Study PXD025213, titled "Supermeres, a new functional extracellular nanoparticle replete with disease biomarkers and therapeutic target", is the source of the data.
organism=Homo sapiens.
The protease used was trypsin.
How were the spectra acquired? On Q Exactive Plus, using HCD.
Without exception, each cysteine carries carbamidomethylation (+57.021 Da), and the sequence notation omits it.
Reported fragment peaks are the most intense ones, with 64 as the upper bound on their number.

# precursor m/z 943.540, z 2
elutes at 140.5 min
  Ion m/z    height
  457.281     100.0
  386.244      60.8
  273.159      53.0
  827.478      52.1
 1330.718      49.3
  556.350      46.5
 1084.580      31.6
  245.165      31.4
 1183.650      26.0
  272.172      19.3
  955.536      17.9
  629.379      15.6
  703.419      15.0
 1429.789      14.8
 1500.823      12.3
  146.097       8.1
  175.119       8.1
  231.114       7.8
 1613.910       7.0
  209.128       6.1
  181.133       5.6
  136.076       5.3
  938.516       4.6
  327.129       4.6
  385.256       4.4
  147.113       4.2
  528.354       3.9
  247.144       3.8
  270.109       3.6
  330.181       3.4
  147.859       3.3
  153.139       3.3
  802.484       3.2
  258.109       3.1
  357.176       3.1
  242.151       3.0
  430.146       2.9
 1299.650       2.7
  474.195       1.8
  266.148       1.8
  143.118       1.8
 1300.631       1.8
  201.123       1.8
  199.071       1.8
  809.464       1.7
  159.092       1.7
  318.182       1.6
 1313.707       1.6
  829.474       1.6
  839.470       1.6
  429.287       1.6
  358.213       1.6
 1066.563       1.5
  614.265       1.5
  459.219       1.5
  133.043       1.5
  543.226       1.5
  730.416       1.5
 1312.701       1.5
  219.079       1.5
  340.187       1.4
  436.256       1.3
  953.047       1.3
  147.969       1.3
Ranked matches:
#1 [+26.0157]-VFLAVFVEQPTPFLPR	high, 90%
Calculated monoisotopic mass: 1885.0502 Da; Explained intensity: 86%; Bond coverage: 12 of 15; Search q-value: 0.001; Residues the ladder does not order: V1-F2, P10-T11, P12-F13
Fragment matches:
b4	457.281
b3	386.244
b2	273.159
y7	827.478
y11	1330.718
b5	556.350
y9	1084.580
a2	245.165
y10	1183.650
y2	272.172
y8	955.536
y5	629.379
b6	703.419
y12	1429.789
y13	1500.823
y1	175.119
y14	1613.910
y8-17	938.516
y3	385.256
a5	528.354
internal VF	247.144
b7	802.484
internal EQ	258.109
internal VEQ	357.176
y7-18	809.464
internal AVF	318.182
y11-18+i	1313.707
a4	429.287
internal PFL	358.213
y9-18	1066.563
y11-18	1312.701